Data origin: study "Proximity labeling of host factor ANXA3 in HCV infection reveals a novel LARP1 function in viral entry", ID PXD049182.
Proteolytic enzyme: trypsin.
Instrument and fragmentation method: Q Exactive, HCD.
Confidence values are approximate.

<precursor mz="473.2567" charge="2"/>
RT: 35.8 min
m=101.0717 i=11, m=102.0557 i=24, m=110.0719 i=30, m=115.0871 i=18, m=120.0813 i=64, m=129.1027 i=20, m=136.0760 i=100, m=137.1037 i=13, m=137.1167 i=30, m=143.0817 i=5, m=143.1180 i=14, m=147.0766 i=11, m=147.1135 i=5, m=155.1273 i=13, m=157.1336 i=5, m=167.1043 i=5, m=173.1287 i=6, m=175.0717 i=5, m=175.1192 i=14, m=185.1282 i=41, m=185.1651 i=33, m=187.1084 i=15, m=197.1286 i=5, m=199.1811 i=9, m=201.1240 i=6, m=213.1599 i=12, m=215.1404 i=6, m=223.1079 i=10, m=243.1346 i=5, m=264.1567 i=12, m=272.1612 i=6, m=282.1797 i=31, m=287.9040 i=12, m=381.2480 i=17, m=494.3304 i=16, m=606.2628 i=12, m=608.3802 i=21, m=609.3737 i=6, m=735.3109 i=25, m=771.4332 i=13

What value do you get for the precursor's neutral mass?
944.499 Da, found by subtracting 1.00728 from the m/z and multiplying the difference by 2.

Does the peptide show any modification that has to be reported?
Yes, it has a heavy SILAC label on R8.

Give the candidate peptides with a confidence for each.
SSYNLVPR(+10.01), 0.99

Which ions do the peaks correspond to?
{"136.08": "immonium Y", "185.13": "y1", "282.18": "y2", "608.38": "y5", "381.25": "y3", "494.33": "y4", "771.43": "y6", "147.08": "a2", "175.07": "b2"}

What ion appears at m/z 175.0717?
The peak at m/z 175.0717 is the ion b2, which here means the first 2 residues (SS), charge 1+.